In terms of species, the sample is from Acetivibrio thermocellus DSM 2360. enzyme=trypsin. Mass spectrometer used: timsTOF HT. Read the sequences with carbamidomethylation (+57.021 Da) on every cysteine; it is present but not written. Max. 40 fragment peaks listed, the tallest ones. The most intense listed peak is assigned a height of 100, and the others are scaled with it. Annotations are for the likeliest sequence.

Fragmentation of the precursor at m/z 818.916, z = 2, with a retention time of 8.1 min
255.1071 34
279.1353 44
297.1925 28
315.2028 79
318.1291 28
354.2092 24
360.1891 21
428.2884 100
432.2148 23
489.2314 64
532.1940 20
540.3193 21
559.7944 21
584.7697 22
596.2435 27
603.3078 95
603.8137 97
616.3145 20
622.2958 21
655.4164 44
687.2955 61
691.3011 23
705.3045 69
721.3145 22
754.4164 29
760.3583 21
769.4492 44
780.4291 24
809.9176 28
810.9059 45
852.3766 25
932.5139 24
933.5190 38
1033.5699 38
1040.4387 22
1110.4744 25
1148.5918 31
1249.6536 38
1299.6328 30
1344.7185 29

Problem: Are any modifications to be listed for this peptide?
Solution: Yes, it bears cyclisation to pyroglutamate on the N-terminus.

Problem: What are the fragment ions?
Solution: 428.2884 y4; 315.2028 y3; 705.3045 b6; 489.2314 b4; 687.2955 b6-H2O; 769.4492 y8; 655.4164 y7; 1033.5699 y10; 1249.6536 y12; 1148.5918 y11; 1344.7185 y13-H2O; 318.1291 TDT internal; 809.9176 prec-H2O²⁺; 297.1925 y3-H2O; 1110.4744 b10; 932.5139 y9; 360.1891 a3; 616.3145 y12-H2O²⁺

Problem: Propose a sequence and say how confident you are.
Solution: (-17.03)-QYITDTYNGAVIPAK (0.99)